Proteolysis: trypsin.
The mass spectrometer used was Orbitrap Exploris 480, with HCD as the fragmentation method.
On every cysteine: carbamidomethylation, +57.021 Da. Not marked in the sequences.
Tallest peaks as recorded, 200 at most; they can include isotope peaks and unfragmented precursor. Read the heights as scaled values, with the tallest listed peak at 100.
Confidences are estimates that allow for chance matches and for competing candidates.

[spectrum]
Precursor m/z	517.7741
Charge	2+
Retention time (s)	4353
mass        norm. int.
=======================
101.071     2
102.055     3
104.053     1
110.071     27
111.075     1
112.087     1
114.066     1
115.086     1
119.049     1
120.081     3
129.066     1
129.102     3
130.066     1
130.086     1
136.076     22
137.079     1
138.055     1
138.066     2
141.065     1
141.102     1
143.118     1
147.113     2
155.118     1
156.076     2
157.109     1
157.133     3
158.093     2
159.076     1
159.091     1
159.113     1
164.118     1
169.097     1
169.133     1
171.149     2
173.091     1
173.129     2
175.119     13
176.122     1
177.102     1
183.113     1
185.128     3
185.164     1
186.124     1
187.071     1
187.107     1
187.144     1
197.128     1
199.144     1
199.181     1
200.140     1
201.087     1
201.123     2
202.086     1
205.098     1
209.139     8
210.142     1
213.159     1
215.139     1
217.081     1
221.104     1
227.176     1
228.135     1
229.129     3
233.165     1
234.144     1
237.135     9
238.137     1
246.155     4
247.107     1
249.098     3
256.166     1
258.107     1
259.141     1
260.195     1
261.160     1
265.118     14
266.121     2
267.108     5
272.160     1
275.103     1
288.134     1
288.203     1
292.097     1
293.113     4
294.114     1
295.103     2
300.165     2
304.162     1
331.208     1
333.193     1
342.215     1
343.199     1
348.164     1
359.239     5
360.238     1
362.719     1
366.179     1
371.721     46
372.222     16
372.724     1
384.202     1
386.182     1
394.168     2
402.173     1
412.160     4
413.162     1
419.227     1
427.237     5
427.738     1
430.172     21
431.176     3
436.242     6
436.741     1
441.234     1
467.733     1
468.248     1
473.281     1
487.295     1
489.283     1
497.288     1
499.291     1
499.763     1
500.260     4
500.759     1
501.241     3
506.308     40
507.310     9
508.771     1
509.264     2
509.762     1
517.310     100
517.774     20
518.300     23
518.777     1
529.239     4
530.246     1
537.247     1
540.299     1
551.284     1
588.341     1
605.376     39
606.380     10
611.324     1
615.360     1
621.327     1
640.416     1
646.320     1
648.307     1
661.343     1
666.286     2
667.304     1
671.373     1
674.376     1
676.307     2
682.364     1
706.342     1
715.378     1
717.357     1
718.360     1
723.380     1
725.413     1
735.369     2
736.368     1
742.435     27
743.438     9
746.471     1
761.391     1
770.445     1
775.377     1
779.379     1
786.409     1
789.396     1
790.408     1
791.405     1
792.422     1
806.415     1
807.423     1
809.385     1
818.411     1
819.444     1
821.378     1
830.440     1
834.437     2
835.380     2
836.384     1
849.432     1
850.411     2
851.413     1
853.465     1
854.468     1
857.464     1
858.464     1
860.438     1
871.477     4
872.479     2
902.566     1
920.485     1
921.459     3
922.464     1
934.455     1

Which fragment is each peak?
y1 +R (175.119); y2 +A (246.155); y3 +I (359.239); y4 +F (506.308); y7 +HDY (921.459); b3 +LHD (366.179); b4 +Y (529.239); b5 +F (676.307); b6 +I (789.396); b7 +A (860.438); y1-H2O (157.109); y1-NH3 (158.093); y2-NH3 (229.129); y3-NH3 (342.215); y4-NH3 (489.283); b3-H2O (348.164); a4 (501.241); p-H2O++ (508.771); p-NH3++ (509.264); p++ (517.774); H immonium (110.071); R-NH3 immonium (112.087); F immonium (120.081); Y immonium (136.076); H immonium iso1 (111.075); Y immonium iso1 (137.079); y1 iso1 (176.122); y4 iso1 (507.310); p-NH3++ iso1 (509.762); b4 iso1 (530.246); y7 iso1 (922.464)

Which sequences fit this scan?
#1 LHDYFIAR, very likely, 95%

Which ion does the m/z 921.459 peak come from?
m/z 921.459 corresponds to y7, i.e. the last 7 residues (HDYFIAR), charge 1+.

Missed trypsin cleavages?
No missed sites.